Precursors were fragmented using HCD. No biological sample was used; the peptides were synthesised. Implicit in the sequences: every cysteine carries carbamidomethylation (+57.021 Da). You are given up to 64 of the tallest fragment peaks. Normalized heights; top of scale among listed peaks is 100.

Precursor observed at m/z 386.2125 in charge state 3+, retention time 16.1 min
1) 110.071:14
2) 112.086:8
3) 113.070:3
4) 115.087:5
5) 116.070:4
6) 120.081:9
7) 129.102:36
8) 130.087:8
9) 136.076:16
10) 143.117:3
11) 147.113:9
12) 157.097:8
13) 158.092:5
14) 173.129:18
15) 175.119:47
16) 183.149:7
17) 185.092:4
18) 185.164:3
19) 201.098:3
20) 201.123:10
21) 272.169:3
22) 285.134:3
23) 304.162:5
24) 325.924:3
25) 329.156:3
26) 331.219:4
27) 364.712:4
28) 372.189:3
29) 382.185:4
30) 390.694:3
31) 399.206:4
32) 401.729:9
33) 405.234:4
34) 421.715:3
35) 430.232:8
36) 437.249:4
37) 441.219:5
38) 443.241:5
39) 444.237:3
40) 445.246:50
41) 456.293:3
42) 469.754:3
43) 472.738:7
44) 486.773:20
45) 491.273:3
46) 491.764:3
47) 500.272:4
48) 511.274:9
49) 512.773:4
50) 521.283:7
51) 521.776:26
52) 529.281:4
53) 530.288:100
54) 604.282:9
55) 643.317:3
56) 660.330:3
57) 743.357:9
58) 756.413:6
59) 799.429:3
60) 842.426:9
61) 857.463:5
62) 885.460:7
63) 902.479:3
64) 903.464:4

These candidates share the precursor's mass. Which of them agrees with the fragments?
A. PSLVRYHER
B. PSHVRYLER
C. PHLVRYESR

The answer is PSLVRYHER, option A.

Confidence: 0.99
Fragment ions:
* 110.071 = immonium H
* 112.086 = immonium R-NH3
* 136.076 = immonium Y
* 157.097 = a2
* 158.092 = y1-NH3
* 173.129 = internal SL-CO
* 175.119 = y1
* 185.092 = b2
* 201.123 = internal SL
* 304.162 = y2
* 372.189 = y5-NH3²⁺
* 421.715 = y6-NH3²⁺
* 430.232 = y6²⁺
* 441.219 = y3
* 456.293 = internal SLVR
* 486.773 = y7²⁺
* 491.764 = b8²⁺
* 521.283 = y8-H2O²⁺
* 521.776 = y8-NH3²⁺
* 530.288 = y8²⁺
* 604.282 = y4
* 743.357 = y5-NH3
* 842.426 = y6-NH3